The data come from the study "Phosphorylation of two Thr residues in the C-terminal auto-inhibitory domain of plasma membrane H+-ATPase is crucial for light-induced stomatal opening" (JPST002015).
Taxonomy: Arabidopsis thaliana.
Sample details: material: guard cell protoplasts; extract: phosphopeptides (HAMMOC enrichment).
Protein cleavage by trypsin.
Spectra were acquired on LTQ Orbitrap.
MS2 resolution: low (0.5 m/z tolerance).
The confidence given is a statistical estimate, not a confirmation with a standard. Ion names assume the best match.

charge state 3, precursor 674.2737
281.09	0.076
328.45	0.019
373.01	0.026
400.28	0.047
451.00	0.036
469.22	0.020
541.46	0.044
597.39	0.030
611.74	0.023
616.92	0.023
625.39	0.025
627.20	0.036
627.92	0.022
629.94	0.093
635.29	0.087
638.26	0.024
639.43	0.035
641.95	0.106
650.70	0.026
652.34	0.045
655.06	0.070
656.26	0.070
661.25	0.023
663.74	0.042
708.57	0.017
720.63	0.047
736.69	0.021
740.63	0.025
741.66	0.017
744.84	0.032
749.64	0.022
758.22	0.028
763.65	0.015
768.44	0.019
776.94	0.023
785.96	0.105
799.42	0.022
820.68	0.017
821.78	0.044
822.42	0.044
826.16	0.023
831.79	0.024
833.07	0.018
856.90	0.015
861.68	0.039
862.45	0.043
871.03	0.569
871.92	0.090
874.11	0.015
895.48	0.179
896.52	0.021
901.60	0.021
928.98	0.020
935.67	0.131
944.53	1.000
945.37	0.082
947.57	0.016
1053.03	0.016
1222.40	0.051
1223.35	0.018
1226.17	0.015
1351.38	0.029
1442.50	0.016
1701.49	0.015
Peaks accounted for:
944.53  b17^2
871.03  b16^2
895.48  b17-H3PO4^2
935.67  b17-H2O^2
641.95  precursor-H3PO4^3
785.96  b14^2
281.09  y2
655.06  y6
1222.40  y11
400.28  b7^2
652.34  b6-H2O
821.78  b16-H3PO4^2
663.74  b13-H3PO4^2
451.00  y4
627.20  b11^2
1351.38  y12
373.01  b3
799.42  b7
736.69  b14-H3PO4^2
1223.35  y11 iso1
Candidate sequences: {"KDEPAEES[+79.9663]DGDLGFGLFD": "99%"}
Formula: C84H122N19O37P; Share of listed intensity explained: 66%; Bond coverage: 8 of 17; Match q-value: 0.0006; Precursor neutral mass: 2019.799 Da; Order not shown by the fragments: K1-E3, P4-E6, S8-D11, G13-F14, G15-L16